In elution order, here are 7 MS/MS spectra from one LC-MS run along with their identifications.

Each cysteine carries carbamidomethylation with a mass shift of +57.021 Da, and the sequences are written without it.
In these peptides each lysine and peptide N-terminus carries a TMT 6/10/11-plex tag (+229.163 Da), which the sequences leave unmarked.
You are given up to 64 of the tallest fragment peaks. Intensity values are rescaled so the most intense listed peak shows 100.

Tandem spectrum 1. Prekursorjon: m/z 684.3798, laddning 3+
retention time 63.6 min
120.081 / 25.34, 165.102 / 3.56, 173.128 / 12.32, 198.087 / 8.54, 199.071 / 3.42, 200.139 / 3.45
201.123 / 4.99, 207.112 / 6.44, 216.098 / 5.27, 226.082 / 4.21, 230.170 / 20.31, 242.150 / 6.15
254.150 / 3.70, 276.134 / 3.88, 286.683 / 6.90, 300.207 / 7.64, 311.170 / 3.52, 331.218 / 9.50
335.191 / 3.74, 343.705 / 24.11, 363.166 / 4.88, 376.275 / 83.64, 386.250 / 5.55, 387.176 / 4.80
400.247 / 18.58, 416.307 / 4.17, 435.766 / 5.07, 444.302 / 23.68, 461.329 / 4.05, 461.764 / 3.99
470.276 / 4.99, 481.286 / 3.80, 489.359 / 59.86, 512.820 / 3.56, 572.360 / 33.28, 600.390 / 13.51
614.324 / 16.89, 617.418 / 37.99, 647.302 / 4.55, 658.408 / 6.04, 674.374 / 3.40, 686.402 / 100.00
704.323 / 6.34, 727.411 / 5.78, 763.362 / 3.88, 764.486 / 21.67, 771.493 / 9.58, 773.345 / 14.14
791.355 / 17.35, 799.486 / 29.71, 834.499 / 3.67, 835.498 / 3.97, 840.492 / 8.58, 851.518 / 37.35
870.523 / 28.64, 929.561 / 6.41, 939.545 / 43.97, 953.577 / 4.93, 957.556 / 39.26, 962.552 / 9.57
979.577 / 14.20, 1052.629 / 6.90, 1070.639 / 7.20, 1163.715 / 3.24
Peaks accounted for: [(614.324, "y5"), (727.411, "y6 +L"), (840.492, "y7 +L"), (953.577, "y8 +L"), (1163.715, "y10 +PL"), (647.302, "b4"), (704.323, "b5 +G"), (791.355, "b6 +S"), (773.345, "b6-H2O"), (763.362, "a6"), (230.170, "whole tag")]
Top candidate: CAADGSPPLLLLPENVR 0.90
Apparently also in the isolation window: TIQNLASIQSFQIK (3+, m/z 683.74): y1 376.275, b2 444.302, y2 489.359, b3 572.360, y3 617.418, b4 686.402, y4 764.486, b5 799.486, y5 851.518, b6 870.523, b7 957.556, y6 979.577, b8 1070.639

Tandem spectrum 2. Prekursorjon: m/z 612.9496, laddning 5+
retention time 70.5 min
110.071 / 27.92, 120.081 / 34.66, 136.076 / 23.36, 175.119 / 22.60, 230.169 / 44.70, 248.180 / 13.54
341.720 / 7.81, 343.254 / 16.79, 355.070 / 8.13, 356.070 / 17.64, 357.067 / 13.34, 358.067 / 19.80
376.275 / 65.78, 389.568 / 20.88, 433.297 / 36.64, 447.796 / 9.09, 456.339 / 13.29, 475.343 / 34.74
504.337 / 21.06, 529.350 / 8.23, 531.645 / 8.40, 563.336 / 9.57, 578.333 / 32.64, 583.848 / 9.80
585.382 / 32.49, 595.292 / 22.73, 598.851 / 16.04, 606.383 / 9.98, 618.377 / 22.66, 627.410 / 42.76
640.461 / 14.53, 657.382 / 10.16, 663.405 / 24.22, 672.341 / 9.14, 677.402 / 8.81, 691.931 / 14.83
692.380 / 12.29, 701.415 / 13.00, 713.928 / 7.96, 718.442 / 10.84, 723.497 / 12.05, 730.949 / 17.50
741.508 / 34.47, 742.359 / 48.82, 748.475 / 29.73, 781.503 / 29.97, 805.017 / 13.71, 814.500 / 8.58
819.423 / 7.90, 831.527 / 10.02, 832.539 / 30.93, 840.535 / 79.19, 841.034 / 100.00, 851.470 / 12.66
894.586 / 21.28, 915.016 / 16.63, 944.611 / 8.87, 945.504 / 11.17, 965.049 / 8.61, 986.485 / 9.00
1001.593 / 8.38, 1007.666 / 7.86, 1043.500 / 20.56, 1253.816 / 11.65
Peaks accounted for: [(376.275, "y1 +K"), (578.333, "y3 +SD"), (677.402, "y4 +V"), (583.848, "b6^2"), (389.568, "b6^3"), (657.382, "b7^2 +F"), (713.928, "b8^2 +L"), (915.016, "b12^2"), (110.071, "immonium H"), (120.081, "immonium F"), (230.169, "whole tag")]
Top candidate: HIDDKVFLTTAEVISQQVSDK 0.90
Apparently also in the isolation window: LLEPVLLLGKER (3+, m/z 613.40): y1 175.119, b2 456.339, b3 585.382, y4 718.442, b5 781.503, y5 831.527, b6 894.586, y6 944.611, b7 1007.666, y9 1253.816

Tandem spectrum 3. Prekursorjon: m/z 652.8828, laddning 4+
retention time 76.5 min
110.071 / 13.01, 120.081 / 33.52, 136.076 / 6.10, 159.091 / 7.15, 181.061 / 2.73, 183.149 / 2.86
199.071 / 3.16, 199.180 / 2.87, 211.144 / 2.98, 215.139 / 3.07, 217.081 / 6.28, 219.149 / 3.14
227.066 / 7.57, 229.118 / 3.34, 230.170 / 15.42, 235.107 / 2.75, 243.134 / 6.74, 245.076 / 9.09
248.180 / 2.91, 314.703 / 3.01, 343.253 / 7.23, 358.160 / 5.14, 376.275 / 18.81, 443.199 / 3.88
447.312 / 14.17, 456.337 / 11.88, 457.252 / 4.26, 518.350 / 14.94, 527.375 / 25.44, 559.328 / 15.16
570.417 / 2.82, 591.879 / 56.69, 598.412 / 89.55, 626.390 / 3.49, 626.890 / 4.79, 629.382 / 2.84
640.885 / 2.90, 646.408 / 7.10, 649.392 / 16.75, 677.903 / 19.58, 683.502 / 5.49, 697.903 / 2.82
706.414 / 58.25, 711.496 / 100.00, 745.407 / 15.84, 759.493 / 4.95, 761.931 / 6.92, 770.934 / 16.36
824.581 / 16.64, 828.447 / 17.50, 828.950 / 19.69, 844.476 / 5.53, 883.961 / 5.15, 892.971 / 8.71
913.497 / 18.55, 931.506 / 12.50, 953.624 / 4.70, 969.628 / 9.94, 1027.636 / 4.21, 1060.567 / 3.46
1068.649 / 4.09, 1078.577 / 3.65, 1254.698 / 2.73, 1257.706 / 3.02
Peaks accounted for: [(376.275, "y1 +K"), (447.312, "y2 +A"), (518.350, "y3 +A"), (646.408, "y4 +Q"), (759.493, "y5 +L"), (969.628, "y7 +PL"), (591.879, "y9^2 +GR"), (343.253, "b1 +L"), (456.337, "b2 +L"), (527.375, "b3 +A"), (598.412, "b4 +A"), (711.496, "b5 +L"), (824.581, "b6 +L"), (953.624, "b7 +E"), (1068.649, "b8 +D"), (629.382, "y4-NH3"), (761.931, "y13-NH3^2"), (883.961, "y15-NH3^2"), (570.417, "a4"), (683.502, "a5"), (183.149, "internal PL-CO"), (211.144, "internal PL"), (215.139, "internal LE-CO"), (217.081, "internal ED-CO"), (227.066, "internal ED-H2O"), (243.134, "internal LE"), (245.076, "internal ED"), (358.160, "internal LED"), (230.170, "whole tag")]
Top candidate: LLAALLEDEGGNGRPLLQAAK isolated at M+1 0.90

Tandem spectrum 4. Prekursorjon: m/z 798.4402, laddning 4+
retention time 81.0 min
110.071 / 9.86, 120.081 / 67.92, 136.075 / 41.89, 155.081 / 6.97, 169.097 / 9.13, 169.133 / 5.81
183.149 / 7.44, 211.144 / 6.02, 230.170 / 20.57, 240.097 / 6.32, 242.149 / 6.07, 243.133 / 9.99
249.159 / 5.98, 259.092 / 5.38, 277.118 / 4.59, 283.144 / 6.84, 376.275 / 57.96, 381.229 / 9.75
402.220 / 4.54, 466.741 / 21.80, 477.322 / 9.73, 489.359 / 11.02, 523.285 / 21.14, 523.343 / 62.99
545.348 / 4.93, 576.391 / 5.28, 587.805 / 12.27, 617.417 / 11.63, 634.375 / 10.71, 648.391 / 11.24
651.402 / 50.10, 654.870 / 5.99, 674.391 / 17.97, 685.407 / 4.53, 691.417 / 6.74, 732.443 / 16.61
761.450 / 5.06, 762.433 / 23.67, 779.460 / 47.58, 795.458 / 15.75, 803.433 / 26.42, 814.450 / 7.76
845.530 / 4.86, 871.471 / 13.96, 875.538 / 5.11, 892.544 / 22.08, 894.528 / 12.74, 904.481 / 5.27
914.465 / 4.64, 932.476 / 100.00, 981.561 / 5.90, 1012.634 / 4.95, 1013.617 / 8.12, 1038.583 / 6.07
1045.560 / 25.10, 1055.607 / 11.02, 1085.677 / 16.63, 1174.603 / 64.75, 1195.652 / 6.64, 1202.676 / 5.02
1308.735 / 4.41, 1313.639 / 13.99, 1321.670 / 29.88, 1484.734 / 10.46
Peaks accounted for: [(376.275, "y1 +K"), (489.359, "y2 +L"), (617.417, "y4 +GA"), (1012.634, "y8"), (648.391, "b4"), (795.458, "b5 +F"), (894.528, "b6 +V"), (981.561, "b7 +S"), (1038.583, "b8 +G"), (1313.639, "b10 +CD"), (242.149, "internal GAL"), (120.081, "immonium F"), (136.075, "immonium Y"), (230.170, "whole tag")]
Top candidate: VVGYFVSGCDPTIMGIGPVPAINGALK 0.90

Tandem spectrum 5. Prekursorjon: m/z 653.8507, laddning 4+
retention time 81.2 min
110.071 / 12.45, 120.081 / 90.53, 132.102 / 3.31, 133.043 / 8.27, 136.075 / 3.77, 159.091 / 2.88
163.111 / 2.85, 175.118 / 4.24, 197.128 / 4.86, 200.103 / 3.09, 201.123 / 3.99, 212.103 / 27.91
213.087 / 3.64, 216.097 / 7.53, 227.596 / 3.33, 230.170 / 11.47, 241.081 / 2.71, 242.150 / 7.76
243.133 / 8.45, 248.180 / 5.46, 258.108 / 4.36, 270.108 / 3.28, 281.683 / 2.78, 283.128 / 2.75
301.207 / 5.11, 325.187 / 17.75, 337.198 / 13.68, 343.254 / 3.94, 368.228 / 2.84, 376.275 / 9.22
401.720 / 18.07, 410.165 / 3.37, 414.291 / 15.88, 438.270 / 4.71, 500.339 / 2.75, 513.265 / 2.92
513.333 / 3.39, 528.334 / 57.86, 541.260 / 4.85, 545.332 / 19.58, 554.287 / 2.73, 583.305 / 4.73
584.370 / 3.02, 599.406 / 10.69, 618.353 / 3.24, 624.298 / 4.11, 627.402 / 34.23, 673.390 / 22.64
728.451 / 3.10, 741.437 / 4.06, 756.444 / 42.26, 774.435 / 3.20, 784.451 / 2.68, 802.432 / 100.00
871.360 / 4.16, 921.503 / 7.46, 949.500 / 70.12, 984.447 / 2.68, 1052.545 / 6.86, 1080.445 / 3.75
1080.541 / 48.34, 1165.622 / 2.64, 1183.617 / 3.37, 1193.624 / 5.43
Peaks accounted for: [(132.102, "y1 +L"), (784.451, "y7"), (301.207, "b1 +A"), (414.291, "b2 +L"), (528.334, "b3 +N"), (627.402, "b4 +V"), (756.444, "b5 +E"), (1183.617, "b10"), (242.150, "y2-H2O"), (243.133, "y2-NH3"), (500.339, "a3"), (599.406, "a4"), (728.451, "a5"), (216.097, "internal GTG"), (270.108, "internal PDG"), (325.187, "internal PNI"), (438.270, "internal PNIL"), (541.260, "internal PDGTGL"), (133.043, "immonium C(cam)"), (230.170, "whole tag")]
Top candidate: ALNVEPDGTGLTCSLAPNILSQL 0.90

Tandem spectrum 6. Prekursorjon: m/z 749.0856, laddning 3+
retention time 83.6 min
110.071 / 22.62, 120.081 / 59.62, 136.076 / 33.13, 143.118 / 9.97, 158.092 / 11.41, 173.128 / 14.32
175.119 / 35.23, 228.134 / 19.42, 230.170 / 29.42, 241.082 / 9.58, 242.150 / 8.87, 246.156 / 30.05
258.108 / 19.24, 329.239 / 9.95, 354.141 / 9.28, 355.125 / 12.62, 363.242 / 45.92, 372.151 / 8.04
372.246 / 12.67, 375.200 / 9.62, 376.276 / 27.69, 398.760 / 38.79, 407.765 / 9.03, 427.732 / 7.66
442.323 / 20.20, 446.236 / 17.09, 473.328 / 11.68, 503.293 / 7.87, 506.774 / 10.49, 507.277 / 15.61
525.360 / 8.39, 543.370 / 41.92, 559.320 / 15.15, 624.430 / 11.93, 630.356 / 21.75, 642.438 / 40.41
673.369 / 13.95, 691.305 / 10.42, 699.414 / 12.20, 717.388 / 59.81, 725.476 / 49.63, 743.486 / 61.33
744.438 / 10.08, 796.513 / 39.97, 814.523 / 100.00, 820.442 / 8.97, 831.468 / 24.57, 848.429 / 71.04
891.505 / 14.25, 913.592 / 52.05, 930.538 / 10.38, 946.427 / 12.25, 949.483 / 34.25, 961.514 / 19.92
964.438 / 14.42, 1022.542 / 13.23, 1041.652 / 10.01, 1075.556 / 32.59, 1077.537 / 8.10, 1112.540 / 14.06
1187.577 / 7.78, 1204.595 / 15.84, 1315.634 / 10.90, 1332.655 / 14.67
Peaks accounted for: [(175.119, "y1 +R"), (246.156, "y2 +A"), (375.200, "y3 +E"), (446.236, "y4 +A"), (559.320, "y5 +L"), (630.356, "y6 +A"), (717.388, "y7 +S"), (848.429, "y8 +M"), (961.514, "y9 +L"), (1075.556, "y10 +N"), (1204.595, "y11 +E"), (1332.655, "y12 +Q"), (329.239, "b1 +V"), (442.323, "b2 +L"), (543.370, "b3 +T"), (642.438, "b4 +V"), (743.486, "b5 +T"), (814.523, "b6 +A"), (913.592, "b7 +V"), (1041.652, "b8 +Q"), (158.092, "y1-NH3"), (1187.577, "y11-NH3"), (1315.634, "y12-NH3"), (525.360, "b3-H2O"), (624.430, "b4-H2O"), (725.476, "b5-H2O"), (796.513, "b6-H2O"), (228.134, "internal VQ"), (258.108, "internal QE"), (354.141, "internal QEN-H2O"), (372.151, "internal QEN"), (230.170, "whole tag")]
Top candidate: VLTVTAVQENLMSALAEAR 0.99
Apparently also in the isolation window: WDCVSSILQVGGTIIGSAR (3+, m/z 750.07): y5 503.293, b3 691.305, y9 831.468, y10 930.538, b6 964.438

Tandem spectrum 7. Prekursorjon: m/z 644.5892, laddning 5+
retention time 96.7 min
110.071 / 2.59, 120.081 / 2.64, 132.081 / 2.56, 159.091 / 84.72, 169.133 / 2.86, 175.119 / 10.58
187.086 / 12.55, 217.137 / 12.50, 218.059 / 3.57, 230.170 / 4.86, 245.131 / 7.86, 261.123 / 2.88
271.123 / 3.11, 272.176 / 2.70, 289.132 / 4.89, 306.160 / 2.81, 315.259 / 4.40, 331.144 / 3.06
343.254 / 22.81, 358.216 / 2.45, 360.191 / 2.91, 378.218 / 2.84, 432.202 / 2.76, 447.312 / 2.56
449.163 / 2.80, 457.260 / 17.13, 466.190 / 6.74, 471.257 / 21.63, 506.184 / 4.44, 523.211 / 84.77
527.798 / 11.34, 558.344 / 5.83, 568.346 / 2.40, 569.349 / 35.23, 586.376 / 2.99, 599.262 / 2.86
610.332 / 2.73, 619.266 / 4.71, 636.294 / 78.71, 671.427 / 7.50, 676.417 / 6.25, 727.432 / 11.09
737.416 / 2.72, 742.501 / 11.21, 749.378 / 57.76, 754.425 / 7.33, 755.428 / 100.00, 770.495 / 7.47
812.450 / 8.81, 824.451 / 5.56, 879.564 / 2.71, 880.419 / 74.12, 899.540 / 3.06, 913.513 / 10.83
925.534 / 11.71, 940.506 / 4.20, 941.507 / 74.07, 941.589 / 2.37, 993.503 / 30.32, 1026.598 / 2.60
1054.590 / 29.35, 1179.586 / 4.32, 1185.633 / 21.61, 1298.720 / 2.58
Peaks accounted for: [(447.312, "y2 +AK"), (742.501, "y5 +PVV"), (879.564, "y6 +H"), (676.417, "y10^2"), (343.254, "b1 +L"), (558.344, "b3 +QS"), (671.427, "b4 +L"), (770.495, "b5 +V"), (899.540, "b6 +E"), (315.259, "a1"), (110.071, "immonium H"), (230.170, "whole tag")]
Top candidate: LQSLVESQDLVISLLPYVLHPVVAK 0.90
Apparently also in the isolation window: IPEWWLMILGCMR (3+, m/z 645.34): y1 175.119, y2 306.160, y3 466.190, y4 523.211, b3 569.349, y5 636.294, y6 749.378, b4 755.428, y7 880.419, b5 941.507, y8 993.503, b6 1054.590, y9 1179.586, b7 1185.633, b8 1298.720

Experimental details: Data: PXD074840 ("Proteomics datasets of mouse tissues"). Sample from Mus musculus. The digest was prepared with trypsin. MS2 spectra: HCD, acquired on Orbitrap Exploris 240.